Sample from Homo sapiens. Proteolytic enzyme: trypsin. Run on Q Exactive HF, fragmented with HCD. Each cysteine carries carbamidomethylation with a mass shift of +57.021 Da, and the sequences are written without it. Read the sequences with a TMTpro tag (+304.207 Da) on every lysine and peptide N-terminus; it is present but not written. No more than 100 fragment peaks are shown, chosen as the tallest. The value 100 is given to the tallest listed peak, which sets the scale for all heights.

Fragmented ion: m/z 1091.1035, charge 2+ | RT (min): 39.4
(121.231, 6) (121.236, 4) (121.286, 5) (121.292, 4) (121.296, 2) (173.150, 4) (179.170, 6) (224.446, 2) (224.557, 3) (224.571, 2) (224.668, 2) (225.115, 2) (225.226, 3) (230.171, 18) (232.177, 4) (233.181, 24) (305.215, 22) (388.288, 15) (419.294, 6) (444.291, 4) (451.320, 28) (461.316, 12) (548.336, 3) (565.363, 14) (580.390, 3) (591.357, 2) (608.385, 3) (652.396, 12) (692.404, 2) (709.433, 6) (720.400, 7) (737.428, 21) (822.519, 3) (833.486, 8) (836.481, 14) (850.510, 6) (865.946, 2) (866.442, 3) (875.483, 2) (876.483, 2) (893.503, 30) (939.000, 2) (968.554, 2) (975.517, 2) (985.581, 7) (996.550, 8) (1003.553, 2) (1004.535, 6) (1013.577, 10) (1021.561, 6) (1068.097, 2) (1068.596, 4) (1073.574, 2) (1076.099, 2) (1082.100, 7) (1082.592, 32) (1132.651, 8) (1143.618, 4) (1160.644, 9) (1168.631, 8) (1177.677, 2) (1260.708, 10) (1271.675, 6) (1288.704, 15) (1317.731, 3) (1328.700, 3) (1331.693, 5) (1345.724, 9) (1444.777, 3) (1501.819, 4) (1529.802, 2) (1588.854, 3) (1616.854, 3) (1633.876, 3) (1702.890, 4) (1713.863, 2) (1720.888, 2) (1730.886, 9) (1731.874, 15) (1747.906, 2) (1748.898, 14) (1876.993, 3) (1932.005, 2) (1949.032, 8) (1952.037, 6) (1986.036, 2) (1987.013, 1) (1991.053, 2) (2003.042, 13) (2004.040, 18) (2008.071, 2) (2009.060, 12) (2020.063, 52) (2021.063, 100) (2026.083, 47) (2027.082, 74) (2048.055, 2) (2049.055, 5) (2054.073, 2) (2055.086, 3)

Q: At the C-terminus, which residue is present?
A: That is lysine (K).

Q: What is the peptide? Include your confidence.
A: RFELYFQGPSSNK
Reliability: 99%

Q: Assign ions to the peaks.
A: 305.215: intact tag | 451.320: y1 | 461.316: b1 | 548.336: y2-NH3 | 565.363: y2 | 580.390: a2 | 591.357: b2-NH3 | 608.385: b2 | 652.396: y3 | 709.433: a3 | 720.400: b3-NH3 | 737.428: b3 | 822.519: a4 | 833.486: b4-NH3 | 836.481: y5 | 850.510: b4 | 865.946: b12++ | 866.442: b12++ isotope | 876.483: y6-NH3 | 893.503: y6 | 985.581: a5 | 996.550: b5-NH3 | 1003.553: y7-H2O | 1004.535: y7-NH3 | 1013.577: b5 | 1021.561: y7 | 1082.100: parent-H2O++ | 1082.592: parent-NH3++ | 1132.651: a6 | 1143.618: b6-NH3 | 1160.644: b6 | 1168.631: y8 | 1260.708: a7 | 1271.675: b7-NH3 | 1288.704: b7 | 1317.731: a8 | 1328.700: b8-NH3 | 1331.693: y9 | 1345.724: b8 | 1444.777: y10 | 1501.819: a10 | 1529.802: b10 | 1588.854: a11 | 1616.854: b11 | 1702.890: y12-H2O | 1713.863: b12-NH3 | 1720.888: y12 | 1730.886: b12 | 1731.874: b12 isotope